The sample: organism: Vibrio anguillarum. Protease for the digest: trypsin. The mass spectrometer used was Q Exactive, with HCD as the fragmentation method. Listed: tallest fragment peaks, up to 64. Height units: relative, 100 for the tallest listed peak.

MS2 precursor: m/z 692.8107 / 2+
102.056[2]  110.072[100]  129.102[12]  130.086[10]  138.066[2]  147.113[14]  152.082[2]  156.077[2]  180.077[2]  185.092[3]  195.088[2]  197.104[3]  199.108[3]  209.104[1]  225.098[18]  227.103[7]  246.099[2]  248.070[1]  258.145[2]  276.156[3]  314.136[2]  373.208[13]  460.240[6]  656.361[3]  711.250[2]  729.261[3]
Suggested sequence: HSC[+57.0215]NTEPVSPEK
Match confidence: 0.99
Formula: C56H89N17O22S
Bonds covered: 6 of 11
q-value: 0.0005
Order not fixed by the main ion series: H1-S2, C3-E6, P7-V8
Marked peaks: imm E 102.056 | imm H 110.072 | y1-H2O 129.102 | y1-NH3 130.086 | y1 147.113 | int(SP) 185.092 | a2 197.104 | int(EP-CO) 199.108 | b2 225.098 | int(EP) 227.103 | int(SC[+57.0215]) 248.070 | y2-H2O 258.145 | y2 276.156 | int(SPE) 314.136 | y3 373.208 | y4 460.240 | y6 656.361 | b6-H2O 711.250 | b6 729.261